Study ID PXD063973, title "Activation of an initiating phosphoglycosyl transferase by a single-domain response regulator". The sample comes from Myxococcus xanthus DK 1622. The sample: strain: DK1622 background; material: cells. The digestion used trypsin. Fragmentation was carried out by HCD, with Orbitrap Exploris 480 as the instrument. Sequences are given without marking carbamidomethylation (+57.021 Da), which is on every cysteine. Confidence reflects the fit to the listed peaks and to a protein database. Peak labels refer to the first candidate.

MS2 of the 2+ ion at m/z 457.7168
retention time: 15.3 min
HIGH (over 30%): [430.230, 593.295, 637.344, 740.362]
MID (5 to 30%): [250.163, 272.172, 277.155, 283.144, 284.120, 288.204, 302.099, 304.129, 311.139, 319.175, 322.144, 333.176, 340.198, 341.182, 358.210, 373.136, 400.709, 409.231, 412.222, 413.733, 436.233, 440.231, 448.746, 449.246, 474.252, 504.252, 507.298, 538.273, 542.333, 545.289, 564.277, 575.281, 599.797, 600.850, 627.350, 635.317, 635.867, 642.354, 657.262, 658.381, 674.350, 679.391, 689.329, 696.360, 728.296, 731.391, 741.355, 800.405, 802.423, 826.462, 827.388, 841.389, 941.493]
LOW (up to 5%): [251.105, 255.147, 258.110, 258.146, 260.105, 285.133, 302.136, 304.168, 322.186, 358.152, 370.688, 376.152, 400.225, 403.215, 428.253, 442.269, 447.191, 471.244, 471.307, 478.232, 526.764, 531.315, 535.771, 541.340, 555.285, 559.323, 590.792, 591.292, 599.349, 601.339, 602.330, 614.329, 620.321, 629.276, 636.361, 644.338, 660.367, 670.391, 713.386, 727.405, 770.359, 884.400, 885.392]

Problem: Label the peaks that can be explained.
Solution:
- 333.176: y3
- 430.230: y4
- 593.295: y5
- 740.362: y6
- 370.688: y6++
- 827.388: y7
- 322.144: b3
- 412.222: y4-H2O
- 575.281: y5-H2O
- 304.129: b3-H2O
- 376.152: int(YPD)
- 447.191: int(YPDA)

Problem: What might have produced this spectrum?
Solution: SSFYPDAK
ID confidence: 98%
Competing matches: -